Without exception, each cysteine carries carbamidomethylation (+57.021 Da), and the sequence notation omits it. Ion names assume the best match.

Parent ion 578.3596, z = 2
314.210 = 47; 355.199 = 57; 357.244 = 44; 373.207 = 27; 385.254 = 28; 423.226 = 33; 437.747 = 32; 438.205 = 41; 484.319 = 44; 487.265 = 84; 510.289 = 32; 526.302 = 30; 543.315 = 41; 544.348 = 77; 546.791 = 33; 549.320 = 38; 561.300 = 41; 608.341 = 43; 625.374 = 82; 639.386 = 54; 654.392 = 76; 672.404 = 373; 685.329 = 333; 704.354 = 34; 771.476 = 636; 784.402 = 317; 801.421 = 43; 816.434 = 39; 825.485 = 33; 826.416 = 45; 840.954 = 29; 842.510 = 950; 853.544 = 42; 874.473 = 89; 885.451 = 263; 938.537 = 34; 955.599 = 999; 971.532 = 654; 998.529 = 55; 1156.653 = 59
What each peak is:
| m/z | ion |
|---|---|
| 955.599 | y9 |
| 842.510 | y8 |
| 771.476 | y7 |
| 672.404 | y6 |
| 544.348 | y5 |
| 314.210 | b3 |
| 484.319 | b5 |
| 825.485 | y8-NH3 |
Suggested sequence: SILAVQNLVAK, very strong, 99%
Modifications: none
Chemical formula: C52H94N14O15
Monoisotopic mass: 1154.7023 Da
Precursor mass error: +2.0 ppm
Matched intensity: 53%
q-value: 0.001
Precursor neutral mass: 1154.705 Da
Residues whose order the peaks leave open: S1-I2, N7-K11

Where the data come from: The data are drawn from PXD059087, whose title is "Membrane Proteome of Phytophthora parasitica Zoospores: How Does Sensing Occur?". The sample was taken from Phytophthora nicotianae. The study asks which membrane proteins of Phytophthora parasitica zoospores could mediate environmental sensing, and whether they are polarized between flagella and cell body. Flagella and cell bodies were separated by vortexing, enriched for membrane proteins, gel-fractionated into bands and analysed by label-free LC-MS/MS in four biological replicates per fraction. Sample conditions: material: zoospore flagella membrane fraction; time: zoospore stage; medium: V8 liquid medium, then 2% water agar for 7 days, zoospores released in water; extract: membrane-enriched (Mem-PER), SDS-PAGE gel band in-gel tryptic digest. Protein digestion was performed with trypsin. Source instrument: timsTOF Pro.